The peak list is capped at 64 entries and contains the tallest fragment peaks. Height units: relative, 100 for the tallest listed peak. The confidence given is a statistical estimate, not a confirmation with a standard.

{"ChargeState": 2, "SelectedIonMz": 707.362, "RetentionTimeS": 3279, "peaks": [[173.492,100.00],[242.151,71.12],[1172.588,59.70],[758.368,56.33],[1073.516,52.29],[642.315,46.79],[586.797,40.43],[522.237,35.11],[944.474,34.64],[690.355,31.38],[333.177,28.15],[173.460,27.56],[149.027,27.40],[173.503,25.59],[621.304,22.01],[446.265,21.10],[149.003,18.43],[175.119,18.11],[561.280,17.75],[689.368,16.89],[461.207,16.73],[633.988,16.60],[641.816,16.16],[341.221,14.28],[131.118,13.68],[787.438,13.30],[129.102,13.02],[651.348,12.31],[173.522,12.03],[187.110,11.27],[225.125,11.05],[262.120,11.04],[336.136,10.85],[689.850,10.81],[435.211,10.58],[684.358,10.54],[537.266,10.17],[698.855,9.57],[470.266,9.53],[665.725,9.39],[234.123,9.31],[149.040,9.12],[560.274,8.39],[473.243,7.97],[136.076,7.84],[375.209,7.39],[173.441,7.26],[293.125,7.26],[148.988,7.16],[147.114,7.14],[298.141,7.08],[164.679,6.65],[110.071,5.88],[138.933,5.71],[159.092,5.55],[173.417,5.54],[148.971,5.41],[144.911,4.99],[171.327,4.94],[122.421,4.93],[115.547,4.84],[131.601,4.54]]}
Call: IQVEK(cm)HVSVC(cm)R
Reliability: medium
Assignments: y1 +R = 175.119; y2 +C(cm) = 336.136; y3 +V = 435.211; y4 +S = 522.237; y5 +V = 621.304; y6 +H = 758.368; y7 +K(cm) = 944.474; y8 +E = 1073.516; y8^2 = 537.266; y9 +V = 1172.588; y9^2 = 586.797; b2 +IQ = 242.151; b3 +V = 341.221; b4 +E = 470.266; y10-H2O^2 = 641.816; y10-NH3^2 = 642.315; b2-NH3 = 225.125; precursor-NH3^2 = 698.855; VS internal = 187.110; imm H = 110.071

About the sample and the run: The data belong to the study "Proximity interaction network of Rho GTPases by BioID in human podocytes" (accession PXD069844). Species of origin: Homo sapiens. Conditions of this sample: material: immortalized podocytes, streptavidin pulldown; treatment: BioID bait Rac1; genotype: wild type. The peptides come from proteins digested with trypsin. Recorded on Orbitrap Fusion.